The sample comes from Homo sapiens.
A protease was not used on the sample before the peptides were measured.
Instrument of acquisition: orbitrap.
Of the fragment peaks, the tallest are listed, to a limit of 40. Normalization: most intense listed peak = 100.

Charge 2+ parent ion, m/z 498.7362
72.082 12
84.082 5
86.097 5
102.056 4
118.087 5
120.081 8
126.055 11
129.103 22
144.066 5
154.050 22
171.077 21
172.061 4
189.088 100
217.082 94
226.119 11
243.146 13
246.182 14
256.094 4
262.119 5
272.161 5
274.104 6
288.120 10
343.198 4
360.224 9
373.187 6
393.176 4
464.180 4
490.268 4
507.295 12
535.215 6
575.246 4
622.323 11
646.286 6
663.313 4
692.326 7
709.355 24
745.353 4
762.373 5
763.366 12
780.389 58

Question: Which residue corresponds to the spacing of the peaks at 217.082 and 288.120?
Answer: The gap is 71.038, which matches alanine (A), residue mass 71.037.

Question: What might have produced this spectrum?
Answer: SEASDFNKV
Match confidence: almost certain

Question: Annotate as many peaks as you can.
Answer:
72.082: imm(V)
84.082: imm(K-17)
102.056: imm(E)
118.087: y1
120.081: imm(F)
189.088: a2
217.082: b2
243.146: NK internal
246.182: y2
256.094: ASD-18 internal
262.119: FN internal
274.104: ASD internal
288.120: b3
343.198: y3-17
360.224: y3
464.180: SDFN internal
490.268: y4-17
507.295: y4
622.323: y5
692.326: y6-17
709.355: y6
762.373: y7-18
763.366: y7-17
780.389: y7

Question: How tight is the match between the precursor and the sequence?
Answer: The theoretical m/z is 498.7353, which gives an error of +1.9 ppm.